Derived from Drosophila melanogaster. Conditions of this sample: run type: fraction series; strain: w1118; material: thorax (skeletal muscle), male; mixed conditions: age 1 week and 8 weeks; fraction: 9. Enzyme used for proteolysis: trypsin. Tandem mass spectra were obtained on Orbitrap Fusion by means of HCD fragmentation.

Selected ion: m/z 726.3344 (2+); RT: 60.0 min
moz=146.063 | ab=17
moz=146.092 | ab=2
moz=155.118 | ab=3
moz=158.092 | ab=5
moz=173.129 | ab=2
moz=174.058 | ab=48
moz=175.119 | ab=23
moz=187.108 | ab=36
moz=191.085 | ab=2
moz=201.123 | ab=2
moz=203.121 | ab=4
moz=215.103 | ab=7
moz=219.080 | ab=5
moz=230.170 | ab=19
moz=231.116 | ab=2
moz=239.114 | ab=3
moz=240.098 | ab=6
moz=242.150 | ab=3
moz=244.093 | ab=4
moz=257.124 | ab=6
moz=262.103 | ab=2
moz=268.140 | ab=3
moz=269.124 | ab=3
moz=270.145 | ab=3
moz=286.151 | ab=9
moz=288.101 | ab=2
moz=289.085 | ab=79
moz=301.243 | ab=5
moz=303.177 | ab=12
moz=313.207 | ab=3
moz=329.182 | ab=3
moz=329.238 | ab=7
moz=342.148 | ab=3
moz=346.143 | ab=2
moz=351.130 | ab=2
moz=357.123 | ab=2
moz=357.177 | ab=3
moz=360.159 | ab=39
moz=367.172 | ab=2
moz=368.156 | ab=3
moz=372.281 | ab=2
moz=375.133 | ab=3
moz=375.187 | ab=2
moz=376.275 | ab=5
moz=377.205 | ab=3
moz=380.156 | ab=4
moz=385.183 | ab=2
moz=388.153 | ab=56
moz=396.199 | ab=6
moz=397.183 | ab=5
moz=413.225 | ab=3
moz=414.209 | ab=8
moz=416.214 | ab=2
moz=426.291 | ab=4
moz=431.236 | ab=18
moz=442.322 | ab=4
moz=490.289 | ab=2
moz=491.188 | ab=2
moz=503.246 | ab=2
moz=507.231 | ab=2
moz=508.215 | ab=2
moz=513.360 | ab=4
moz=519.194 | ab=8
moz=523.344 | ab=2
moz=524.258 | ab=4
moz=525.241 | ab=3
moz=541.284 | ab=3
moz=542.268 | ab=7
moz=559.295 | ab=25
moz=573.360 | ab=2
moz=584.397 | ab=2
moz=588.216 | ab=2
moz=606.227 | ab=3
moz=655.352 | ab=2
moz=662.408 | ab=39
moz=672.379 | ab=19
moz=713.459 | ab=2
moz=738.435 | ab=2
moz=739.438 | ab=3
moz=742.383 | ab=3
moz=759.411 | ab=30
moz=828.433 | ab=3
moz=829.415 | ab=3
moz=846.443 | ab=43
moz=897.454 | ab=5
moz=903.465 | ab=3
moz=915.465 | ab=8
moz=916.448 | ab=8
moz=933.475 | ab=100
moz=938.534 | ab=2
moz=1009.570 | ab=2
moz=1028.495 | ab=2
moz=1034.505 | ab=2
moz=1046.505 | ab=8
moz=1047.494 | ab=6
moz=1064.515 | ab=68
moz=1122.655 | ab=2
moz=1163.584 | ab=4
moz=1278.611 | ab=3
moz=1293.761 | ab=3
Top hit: [+42.0106]-MDVMSSSLQQQR (confidence 99%)
Modified residues: acetylation on the N-terminus
Explained intensity: 79%
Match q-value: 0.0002
Source protein: Guanine nucleotide-binding protein subunit gamma-1 (Ggamma1, P38040)
Species: Drosophila melanogaster
Observed mass: 1450.654 Da
Labelled peaks: 146.063 [a1], 158.092 [y1-NH3], 173.129 [internal-SL-CO], 174.058 [b1], 175.119 [y1], 187.108 [internal-DV-CO], 191.085 [internal-MS-CO], 201.123 [internal-SL], 203.121 [internal-VM-CO], 215.103 [internal-DV], 219.080 [internal-MS], 231.116 [internal-VM], 242.150 [internal-LQ], 244.093 [internal-SSS-H2O], 257.124 [internal-QQ], 262.103 [internal-SSS], 286.151 [y2-NH3], 289.085 [b2], 303.177 [y2], 329.182 [internal-SLQ], 346.143 [internal-DVM], 360.159 [a3], 375.187 [internal-SSSL], 385.183 [internal-QQQ], 388.153 [b3], 413.225 [y3-H2O], 414.209 [y3-NH3], 416.214 [internal-SSLQ], 431.236 [y3], 519.194 [b4], 541.284 [y4-H2O], 542.268 [y4-NH3], 559.295 [y4], 588.216 [b5-H2O], 606.227 [b5], 655.352 [y5-NH3], 672.379 [y5], 742.383 [y6-NH3], 759.411 [y6], 828.433 [y7-H2O], 829.415 [y7-NH3], 846.443 [y7], 915.465 [y8-H2O], 916.448 [y8-NH3], 933.475 [y8], 1046.505 [y9-H2O], 1047.494 [y9-NH3], 1064.515 [y9], 1163.584 [y10], 1278.611 [y11]